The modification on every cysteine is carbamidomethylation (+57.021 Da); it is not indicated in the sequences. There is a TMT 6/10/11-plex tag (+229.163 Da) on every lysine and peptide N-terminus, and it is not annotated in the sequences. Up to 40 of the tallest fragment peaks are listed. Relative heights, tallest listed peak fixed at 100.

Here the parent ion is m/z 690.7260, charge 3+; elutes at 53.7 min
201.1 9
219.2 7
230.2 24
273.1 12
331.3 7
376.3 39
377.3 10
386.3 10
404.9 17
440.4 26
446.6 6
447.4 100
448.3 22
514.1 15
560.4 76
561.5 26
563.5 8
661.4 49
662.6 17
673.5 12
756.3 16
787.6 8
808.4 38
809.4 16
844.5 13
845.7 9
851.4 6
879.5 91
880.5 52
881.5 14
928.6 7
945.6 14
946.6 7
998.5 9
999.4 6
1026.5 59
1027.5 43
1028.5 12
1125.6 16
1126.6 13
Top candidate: SQTDFAFVTGNLIAK
Probability correct: 99%
Modified residues: only the fixed ones
Elemental formula: C89[13C]8H154N20[15N]2O27
Theoretical neutral mass: 2069.1563 Da
Precursor mass error: -0.1 ppm
Bonds covered: 11 of 14
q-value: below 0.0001
Taxon: Mus musculus
Residues the ladder does not order: S1-D4
Assignments: 376.3 = y1+, 447.4 = y2+, 560.4 = y3+, 673.5 = y4+, 787.6 = y5+, 844.5 = y6+, 945.6 = y7+, 661.4 = b4+, 331.3 = b4++, 808.4 = b5+, 404.9 = b5++, 879.5 = b6+, 440.4 = b6++, 1026.5 = b7+, 1125.6 = b8+, 563.5 = b8++, 756.3 = b12++, 928.6 = y7-NH3+, 851.4 = a6+, 514.1 = b7++ or y8-H2O++, 377.3 = y1+ isotope, 448.3 = y2+ isotope, 561.5 = y3+ isotope, 809.4 = b5+ isotope, 880.5 = b6+ isotope, 946.6 = y7+ isotope, 1027.5 = b7+ isotope, 1126.6 = b8+ isotope

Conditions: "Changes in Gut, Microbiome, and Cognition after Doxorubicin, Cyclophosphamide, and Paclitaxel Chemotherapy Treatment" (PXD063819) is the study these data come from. Biological source: Mus musculus. Cleavage enzyme: trypsin. Measurements were performed with Orbitrap Eclipse as the instrument. Fragment tolerance: 0.5 m/z.